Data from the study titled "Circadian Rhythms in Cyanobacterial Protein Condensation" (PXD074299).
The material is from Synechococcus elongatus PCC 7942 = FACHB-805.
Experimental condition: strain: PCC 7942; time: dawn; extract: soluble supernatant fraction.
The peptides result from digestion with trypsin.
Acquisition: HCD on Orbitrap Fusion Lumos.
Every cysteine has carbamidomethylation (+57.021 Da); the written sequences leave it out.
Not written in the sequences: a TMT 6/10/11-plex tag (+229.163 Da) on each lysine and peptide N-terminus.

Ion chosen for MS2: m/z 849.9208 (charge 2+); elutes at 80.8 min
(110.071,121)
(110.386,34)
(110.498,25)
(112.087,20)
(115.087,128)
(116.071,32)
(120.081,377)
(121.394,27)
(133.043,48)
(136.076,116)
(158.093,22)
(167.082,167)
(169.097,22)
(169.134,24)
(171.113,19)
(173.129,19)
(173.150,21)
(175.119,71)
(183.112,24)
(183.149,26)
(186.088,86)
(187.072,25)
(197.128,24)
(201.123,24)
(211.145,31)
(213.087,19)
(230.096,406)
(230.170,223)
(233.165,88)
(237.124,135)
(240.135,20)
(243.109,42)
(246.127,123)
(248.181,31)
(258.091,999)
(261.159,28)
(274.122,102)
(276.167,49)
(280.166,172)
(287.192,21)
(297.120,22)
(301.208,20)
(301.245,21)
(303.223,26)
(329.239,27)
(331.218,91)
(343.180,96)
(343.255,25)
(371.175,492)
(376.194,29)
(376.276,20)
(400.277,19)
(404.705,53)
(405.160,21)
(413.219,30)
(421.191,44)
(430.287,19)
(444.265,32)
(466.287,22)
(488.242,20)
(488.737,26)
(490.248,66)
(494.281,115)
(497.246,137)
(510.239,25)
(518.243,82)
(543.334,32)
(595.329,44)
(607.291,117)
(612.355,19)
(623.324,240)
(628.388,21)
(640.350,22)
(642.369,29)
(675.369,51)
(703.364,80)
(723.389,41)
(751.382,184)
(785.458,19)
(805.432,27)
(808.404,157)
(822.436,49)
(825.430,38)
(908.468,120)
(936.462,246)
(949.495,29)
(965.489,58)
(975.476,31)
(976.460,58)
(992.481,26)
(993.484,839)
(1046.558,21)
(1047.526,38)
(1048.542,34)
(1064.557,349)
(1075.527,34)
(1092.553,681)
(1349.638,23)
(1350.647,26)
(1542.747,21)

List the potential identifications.
TYEQGQGVPCLFA 99%

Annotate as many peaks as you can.
ion	m/z
b7	993.484
b8	1092.553
int. PCL	371.175
immonium F	120.081
a8	1064.557
b6	936.462
b3	623.324
intact tag	230.170
b4	751.382
b5	808.404
y2	237.124
a6	908.468
y5	607.291
immonium Y	136.076
b2	494.281
b1	331.218
int. PCLF	518.243
b7-NH3	976.460
a7	965.489
immonium C(cam)	133.043
a3	595.329
int. CLF	421.191
int. GQG	243.109
a4	723.389
b8-NH3	1075.527
b7-H2O	975.476
b10 isotope	1350.647
a1	303.223
y4	510.239
b10	1349.638
a2	466.287

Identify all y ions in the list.
y2, y4 and y5.

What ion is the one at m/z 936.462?
Ion b6 is the peak at m/z 936.462: the first 6 residues (TYEQGQ), charge 1+.

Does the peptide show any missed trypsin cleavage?
Missed cleavages: none.